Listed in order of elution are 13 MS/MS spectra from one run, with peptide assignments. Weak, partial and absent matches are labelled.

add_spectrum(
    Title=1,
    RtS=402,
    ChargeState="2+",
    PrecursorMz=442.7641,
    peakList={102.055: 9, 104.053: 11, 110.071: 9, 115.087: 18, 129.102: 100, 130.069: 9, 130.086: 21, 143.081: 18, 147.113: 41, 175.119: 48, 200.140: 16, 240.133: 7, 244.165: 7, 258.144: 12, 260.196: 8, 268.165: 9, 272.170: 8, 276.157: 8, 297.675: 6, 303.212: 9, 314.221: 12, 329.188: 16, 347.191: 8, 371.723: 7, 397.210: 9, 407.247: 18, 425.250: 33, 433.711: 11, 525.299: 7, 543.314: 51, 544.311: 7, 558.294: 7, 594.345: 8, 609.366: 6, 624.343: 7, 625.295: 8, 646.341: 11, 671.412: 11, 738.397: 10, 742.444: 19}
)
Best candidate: AAAKPVAEK [99%]
Monoisotopic mass: 883.5127 Da
Precursor error: +1.1 ppm
Interpreted peaks:
102.055 → imm E
115.087 → a2
129.102 → y1-H2O
130.086 → y1-NH3
143.081 → b2
147.113 → y1
200.140 → int. AK
258.144 → y2-H2O
268.165 → int. PVA
276.157 → y2
329.188 → y3-H2O
347.191 → y3
371.723 → y7²⁺
397.210 → int. PVAE
407.247 → y8²⁺
525.299 → y5-H2O
543.314 → y5
609.366 → b7
671.412 → y6
742.444 → y7

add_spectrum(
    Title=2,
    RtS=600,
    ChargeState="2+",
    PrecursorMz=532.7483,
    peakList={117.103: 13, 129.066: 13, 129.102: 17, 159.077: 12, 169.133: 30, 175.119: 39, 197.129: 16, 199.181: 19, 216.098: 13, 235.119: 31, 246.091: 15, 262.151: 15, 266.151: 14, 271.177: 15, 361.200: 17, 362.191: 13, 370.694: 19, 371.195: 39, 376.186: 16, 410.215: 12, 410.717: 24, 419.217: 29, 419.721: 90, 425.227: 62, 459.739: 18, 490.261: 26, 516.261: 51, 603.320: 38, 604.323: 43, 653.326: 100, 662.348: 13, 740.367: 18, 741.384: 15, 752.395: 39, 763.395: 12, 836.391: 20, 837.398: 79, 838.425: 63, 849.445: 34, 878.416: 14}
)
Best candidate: GEDTSSIEAR [90%]
Monoisotopic mass: 1063.4782 Da
Precursor error: +3.6 ppm
Interpreted peaks:
159.077 → a2
175.119 → y1
662.348 → y6
763.395 → y7
878.416 → y8
Looks chimeric with: AGSPVYSQGAK, 2+, precursor 532.78. Ions: b2 129.066, b3 216.098, y5 490.261, y6 653.326, y7 752.395, y8 849.445

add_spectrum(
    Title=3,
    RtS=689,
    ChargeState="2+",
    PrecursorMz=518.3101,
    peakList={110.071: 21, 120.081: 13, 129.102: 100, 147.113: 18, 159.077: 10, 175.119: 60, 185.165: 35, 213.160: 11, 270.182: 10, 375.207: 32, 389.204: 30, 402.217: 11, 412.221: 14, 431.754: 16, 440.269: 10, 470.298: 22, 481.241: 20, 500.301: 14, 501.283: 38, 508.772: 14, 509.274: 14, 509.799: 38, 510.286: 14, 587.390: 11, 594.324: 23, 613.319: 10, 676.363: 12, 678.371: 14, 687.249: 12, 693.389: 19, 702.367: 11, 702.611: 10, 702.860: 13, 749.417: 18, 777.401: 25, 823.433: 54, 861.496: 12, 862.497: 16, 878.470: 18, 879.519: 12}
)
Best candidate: GVLANLHRR [85%]
Monoisotopic mass: 1034.6097 Da
Precursor error: -4.0 ppm
Interpreted peaks:
110.071 → imm H
129.102 → a2
175.119 → y1
185.165 → int. VL-CO
213.160 → int. VL
270.182 → b3
375.207 → y6-NH3²⁺
431.754 → y7-NH3²⁺
440.269 → y7²⁺
509.799 → parent-NH3²⁺
678.371 → y5-NH3
749.417 → y6-NH3
861.496 → b8
862.497 → y7-NH3
879.519 → y7

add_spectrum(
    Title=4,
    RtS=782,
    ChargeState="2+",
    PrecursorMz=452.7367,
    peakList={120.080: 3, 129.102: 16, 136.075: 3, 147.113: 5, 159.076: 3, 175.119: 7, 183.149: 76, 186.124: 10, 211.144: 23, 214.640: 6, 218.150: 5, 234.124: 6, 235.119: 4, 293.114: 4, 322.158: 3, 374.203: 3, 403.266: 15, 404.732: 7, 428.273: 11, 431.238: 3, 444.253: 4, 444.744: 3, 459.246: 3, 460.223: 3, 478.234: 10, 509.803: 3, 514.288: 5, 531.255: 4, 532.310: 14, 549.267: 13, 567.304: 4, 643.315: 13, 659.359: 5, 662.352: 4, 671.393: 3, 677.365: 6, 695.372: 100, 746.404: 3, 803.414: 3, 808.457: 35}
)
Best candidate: TGSSLFRH [90%]
Monoisotopic mass: 903.4563 Da
Precursor error: +2.9 ppm
Interpreted peaks:
120.080 → imm F
159.076 → b2
459.246 → y3
659.359 → y5
803.414 → y7

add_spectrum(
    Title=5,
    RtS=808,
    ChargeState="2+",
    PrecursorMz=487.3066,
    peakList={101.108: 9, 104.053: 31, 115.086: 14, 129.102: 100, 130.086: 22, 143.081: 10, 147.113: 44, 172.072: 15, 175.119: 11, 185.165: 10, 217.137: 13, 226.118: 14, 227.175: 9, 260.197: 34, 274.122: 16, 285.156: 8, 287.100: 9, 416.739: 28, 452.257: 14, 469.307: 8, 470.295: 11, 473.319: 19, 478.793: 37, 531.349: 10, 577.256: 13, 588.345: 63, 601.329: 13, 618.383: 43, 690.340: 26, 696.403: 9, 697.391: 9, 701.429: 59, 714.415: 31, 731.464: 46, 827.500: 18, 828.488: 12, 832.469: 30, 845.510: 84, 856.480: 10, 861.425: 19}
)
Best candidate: KNLSGTILK [99%]
Monoisotopic mass: 972.5968 Da
Precursor error: +1.9 ppm
Interpreted peaks:
101.108 → a1
129.102 → y1-H2O
130.086 → y1-NH3
147.113 → y1
226.118 → b2-NH3
227.175 → int. IL
260.197 → y2
478.793 → parent-NH3²⁺
531.349 → y5
601.329 → b6
618.383 → y6
696.403 → b7-H2O
697.391 → b7-NH3
714.415 → b7
731.464 → y7
827.500 → b8
828.488 → y8-NH3
845.510 → y8
Looks chimeric with: AAMLDVARK, 2+, precursor 487.78. Ions: b2 143.081, b3 274.122, y4 473.319, y5 588.345, y6 701.429, y7 832.469

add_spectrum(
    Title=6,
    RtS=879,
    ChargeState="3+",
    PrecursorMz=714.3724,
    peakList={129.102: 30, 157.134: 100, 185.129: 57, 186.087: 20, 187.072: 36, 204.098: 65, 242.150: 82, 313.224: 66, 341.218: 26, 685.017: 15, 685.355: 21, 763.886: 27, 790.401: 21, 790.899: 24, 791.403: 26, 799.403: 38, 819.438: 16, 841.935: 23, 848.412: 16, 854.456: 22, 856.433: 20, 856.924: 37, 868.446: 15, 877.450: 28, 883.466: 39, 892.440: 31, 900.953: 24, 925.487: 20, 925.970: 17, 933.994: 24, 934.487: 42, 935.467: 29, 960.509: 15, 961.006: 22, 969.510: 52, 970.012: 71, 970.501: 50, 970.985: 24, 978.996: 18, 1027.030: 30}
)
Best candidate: ALGVPMREPKKAEETQTANA [90%]
Monoisotopic mass: 2140.0947 Da
Precursor error: +0.3 ppm
Interpreted peaks:
157.134 → a2
185.129 → b2
186.087 → y2-H2O
187.072 → y2-NH3
204.098 → y2
242.150 → b3
313.224 → a4
341.218 → b4
819.438 → b15²⁺
854.456 → b8
883.466 → b16²⁺
892.440 → y16-NH3²⁺
900.953 → y16²⁺
925.487 → b17-NH3²⁺
933.994 → b17²⁺
934.487 → b9-NH3
960.509 → b18-H2O²⁺
961.006 → b18-H2O²⁺ iso1
969.510 → b18²⁺
970.012 → b18²⁺ iso1
978.996 → y18²⁺
1027.030 → y19-NH3²⁺

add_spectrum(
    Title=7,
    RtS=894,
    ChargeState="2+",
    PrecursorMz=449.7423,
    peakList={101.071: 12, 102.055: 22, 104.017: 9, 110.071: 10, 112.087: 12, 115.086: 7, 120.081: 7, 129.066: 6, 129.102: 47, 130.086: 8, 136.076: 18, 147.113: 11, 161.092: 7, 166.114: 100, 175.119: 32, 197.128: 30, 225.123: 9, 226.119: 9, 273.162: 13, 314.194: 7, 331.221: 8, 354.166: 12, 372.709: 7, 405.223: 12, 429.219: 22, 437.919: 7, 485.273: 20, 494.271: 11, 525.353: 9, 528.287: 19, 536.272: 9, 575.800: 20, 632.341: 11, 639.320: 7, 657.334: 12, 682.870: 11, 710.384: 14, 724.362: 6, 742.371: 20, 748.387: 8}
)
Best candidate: (-17.03)-QIEVDRR [95%]
Monoisotopic mass: 897.4668 Da
Precursor error: +3.6 ppm
Interpreted peaks:
101.071 → imm Q
102.055 → imm E
112.087 → imm R-NH3
175.119 → y1
197.128 → a2
225.123 → b2
273.162 → y4²⁺
314.194 → y2-NH3
331.221 → y2
354.166 → b3
429.219 → y3-NH3
528.287 → y4-NH3
657.334 → y5-NH3
724.362 → b6

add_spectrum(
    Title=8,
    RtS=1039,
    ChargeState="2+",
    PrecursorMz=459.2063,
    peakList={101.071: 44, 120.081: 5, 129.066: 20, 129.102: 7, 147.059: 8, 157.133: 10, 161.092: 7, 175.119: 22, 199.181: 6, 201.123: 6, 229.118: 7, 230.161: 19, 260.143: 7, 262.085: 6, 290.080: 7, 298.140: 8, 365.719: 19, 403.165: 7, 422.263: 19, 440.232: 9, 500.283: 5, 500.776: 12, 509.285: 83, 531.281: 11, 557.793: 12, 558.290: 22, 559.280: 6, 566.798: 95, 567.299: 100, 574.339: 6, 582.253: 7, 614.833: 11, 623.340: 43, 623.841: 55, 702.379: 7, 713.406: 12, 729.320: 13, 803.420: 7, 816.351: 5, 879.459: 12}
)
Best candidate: TSFDEYR [90%]
Monoisotopic mass: 916.3927 Da
Precursor error: +5.9 ppm
Interpreted peaks:
120.081 → imm F
161.092 → a2
175.119 → y1
582.253 → y4
729.320 → y5
816.351 → y6

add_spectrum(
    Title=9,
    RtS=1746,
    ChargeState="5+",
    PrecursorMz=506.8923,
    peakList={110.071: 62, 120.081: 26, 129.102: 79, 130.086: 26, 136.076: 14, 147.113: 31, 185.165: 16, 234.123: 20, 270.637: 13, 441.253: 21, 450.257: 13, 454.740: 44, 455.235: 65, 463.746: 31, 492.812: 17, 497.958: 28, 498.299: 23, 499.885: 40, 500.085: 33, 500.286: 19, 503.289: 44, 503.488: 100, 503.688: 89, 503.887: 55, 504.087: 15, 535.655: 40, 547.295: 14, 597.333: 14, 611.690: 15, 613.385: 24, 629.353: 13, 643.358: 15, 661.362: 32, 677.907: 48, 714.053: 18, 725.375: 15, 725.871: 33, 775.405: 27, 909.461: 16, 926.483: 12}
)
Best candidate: QYRHLLDIHELLRVTGPDKVK [90%]
Monoisotopic mass: 2529.4180 Da
Precursor error: +2.8 ppm
Interpreted peaks:
110.071 → imm H
129.102 → y1-H2O
130.086 → y1-NH3
136.076 → imm Y
147.113 → y1
454.740 → b7-H2O²⁺
455.235 → b7-NH3²⁺
463.746 → b7²⁺
497.958 → y13³⁺
503.289 → parent-H2O⁵⁺
503.488 → parent-NH3⁵⁺
503.688 → parent-NH3⁵⁺ iso1
503.887 → parent-NH3⁵⁺ iso2
504.087 → parent-NH3⁵⁺ iso3
535.655 → y14³⁺
611.690 → y16³⁺
613.385 → y11²⁺
677.907 → y12²⁺
909.461 → b7-NH3
926.483 → b7

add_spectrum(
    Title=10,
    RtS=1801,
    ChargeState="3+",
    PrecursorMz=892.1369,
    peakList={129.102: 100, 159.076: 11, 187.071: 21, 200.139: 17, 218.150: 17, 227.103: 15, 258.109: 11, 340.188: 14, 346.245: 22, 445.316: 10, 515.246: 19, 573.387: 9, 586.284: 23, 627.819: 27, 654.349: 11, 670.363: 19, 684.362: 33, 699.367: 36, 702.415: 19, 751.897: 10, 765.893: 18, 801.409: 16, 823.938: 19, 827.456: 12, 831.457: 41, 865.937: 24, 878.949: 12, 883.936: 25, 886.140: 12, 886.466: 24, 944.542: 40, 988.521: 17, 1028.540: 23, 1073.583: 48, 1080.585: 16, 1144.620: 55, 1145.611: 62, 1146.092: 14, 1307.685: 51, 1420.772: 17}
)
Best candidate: DAAKEALKSNPELYAEIEEQVKAK [99%]
Monoisotopic mass: 2673.3861 Da
Precursor error: +1.0 ppm
Interpreted peaks:
129.102 → y1-H2O
159.076 → a2
187.071 → b2
200.139 → y2-H2O
218.150 → y2
227.103 → int. PE
258.109 → b3
340.188 → int. PEL
346.245 → y3
445.316 → y4
515.246 → b5
586.284 → b6
627.819 → b12²⁺
654.349 → y11²⁺
684.362 → b13²⁺
699.367 → b7
702.415 → y6
765.893 → b14²⁺
801.409 → b15²⁺
823.938 → y14²⁺
827.456 → b8
831.457 → y7
865.937 → b16²⁺
886.140 → parent-H2O³⁺
886.466 → parent-NH3³⁺
944.542 → y8
988.521 → y17²⁺
1028.540 → b10
1073.583 → y9
1080.585 → y19²⁺
1144.620 → y10
1307.685 → y11
1420.772 → y12

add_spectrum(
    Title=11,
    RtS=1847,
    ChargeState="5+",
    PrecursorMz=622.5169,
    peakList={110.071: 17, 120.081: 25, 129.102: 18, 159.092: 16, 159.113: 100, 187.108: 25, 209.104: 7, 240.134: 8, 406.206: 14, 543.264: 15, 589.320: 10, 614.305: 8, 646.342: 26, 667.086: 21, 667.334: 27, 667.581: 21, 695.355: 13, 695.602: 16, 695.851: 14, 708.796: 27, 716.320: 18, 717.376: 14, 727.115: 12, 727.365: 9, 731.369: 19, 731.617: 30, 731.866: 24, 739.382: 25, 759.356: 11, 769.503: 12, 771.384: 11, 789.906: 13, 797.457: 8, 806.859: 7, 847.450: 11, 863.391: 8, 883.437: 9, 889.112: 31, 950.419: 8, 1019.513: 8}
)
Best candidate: SVGSLGGGNHFIEIAQGKEHAFLCIHSGSR [90%]
Monoisotopic mass: 3107.5359 Da
Precursor error: +3.9 ppm
Interpreted peaks:
110.071 → imm H
120.081 → imm F
159.113 → a2
187.108 → b2
406.206 → y4
543.264 → y5
614.305 → y11²⁺
759.356 → y7
771.384 → y14²⁺
889.112 → y25³⁺
1019.513 → y9

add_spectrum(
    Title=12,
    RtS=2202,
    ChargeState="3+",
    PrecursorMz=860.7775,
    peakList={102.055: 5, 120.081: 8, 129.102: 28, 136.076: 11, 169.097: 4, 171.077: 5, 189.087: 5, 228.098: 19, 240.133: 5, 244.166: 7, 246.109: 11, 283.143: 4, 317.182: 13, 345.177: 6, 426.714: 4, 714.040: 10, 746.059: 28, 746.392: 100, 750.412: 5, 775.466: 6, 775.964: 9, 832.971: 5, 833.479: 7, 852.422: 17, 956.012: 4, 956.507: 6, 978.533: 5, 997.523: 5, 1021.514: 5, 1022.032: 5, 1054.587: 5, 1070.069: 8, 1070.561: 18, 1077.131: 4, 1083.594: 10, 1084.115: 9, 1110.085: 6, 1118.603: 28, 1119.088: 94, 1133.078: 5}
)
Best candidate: STGVPPMMDDAGLGDRGLIVVVQPR [90%]
Monoisotopic mass: 2579.3200 Da
Precursor error: -3.6 ppm
Interpreted peaks:
171.077 → b2-H2O
189.087 → b2
228.098 → b3-H2O
246.109 → b3
317.182 → a4
345.177 → b4
775.466 → y15²⁺
775.964 → y15²⁺ iso1
832.971 → y16²⁺
833.479 → y16²⁺ iso1
956.012 → y18²⁺
956.507 → y18²⁺ iso1
1021.514 → y19²⁺
1070.069 → y20²⁺
1110.085 → y21-NH3²⁺
1118.603 → y21²⁺

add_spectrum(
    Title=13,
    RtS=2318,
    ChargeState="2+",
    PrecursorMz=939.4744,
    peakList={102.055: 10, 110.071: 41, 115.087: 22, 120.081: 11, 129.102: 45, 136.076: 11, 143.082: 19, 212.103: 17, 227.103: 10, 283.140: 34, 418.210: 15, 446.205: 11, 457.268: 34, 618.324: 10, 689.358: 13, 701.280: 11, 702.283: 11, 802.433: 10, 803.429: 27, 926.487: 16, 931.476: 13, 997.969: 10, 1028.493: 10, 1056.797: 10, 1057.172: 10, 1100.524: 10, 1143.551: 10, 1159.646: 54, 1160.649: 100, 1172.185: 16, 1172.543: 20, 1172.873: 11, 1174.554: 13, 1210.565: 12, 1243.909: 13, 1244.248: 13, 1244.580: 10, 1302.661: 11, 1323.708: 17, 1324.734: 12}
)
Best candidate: DGTPNAYPLFLAAQNASK [60%]
Interpreted peaks:
120.081 → imm F
129.102 → y1-H2O
136.076 → imm Y
283.140 → int. PNA
446.205 → int. PNAY
618.324 → y6
689.358 → y7
701.280 → b7-H2O
702.283 → b7-NH3
802.433 → y8
1159.646 → y11
1172.543 → b11-NH3

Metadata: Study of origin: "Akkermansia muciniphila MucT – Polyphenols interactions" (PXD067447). This one is from Akkermansia muciniphila ATCC BAA-835. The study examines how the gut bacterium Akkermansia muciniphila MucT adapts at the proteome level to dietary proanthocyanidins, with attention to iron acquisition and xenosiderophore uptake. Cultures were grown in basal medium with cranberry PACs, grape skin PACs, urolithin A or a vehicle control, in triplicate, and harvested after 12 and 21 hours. Sample conditions: strain: MucT (ATCC BAA-835); material: cells; medium: basal medium; treatment: vehicle control; time: 21 h. Digestion was done with trypsin. Precursors were fragmented using HCD; instrument: Orbitrap Exploris 480.